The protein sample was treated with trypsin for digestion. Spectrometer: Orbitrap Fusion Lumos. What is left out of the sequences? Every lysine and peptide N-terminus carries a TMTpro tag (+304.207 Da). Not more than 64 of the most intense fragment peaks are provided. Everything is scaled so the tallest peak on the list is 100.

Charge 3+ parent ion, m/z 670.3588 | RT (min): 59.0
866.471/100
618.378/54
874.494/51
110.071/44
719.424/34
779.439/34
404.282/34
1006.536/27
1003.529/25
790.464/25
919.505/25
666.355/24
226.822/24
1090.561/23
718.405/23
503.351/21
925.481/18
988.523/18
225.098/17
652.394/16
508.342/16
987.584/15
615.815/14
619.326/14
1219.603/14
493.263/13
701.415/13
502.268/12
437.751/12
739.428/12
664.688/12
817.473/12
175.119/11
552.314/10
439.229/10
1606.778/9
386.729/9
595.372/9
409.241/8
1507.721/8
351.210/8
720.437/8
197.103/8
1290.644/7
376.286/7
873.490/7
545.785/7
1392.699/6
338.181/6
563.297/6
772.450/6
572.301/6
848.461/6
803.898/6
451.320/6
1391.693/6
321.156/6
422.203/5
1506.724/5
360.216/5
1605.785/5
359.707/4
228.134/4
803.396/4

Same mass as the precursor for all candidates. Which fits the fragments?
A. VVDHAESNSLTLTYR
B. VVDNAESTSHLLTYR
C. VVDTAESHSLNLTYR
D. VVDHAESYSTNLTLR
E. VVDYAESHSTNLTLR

VVDTAESHSLNLTYR, listed as C. The matched b and y ions number 11 for A, 11 for B, 26 for C, 9 for D and 9 for E.

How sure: high
Ion assignments:
immonium H	110.071
y1	175.119
internal SH-CO	197.103
internal SH	225.098
internal LN	228.134
y2-NH3	321.156
y2	338.181
a1	376.286
b1	404.282
y3-NH3	422.203
y3	439.229
y8-H2O++	493.263
y8++	502.268
b2	503.351
y9++	545.785
y4	552.314
b8-H2O++	563.297
b8++	572.301
b9++	615.815
b3	618.378
precursor-NH3+++	664.688
y5	666.355
b4-H2O	701.415
b4	719.424
b5-H2O	772.450
y6	779.439
b5	790.464
y14++	803.396
y14++ isotope	803.898
y7-H2O	848.461
y7	866.471
b6	919.505
b7-H2O	988.523
y8	1003.529
b7	1006.536
y9	1090.561
y10	1219.603
y11	1290.644
y12	1391.693
y12 isotope	1392.699
y13	1506.724
y13 isotope	1507.721
y14	1605.785
Likely interfering peptide: QGEVVGIVGESGSGK, 3+, precursor 671.05. Ions: y1 451.320, y2 508.342, y3 595.372, y4 652.394, b4 718.405, y5 739.428, b5 817.473, b6 874.494, b7 987.584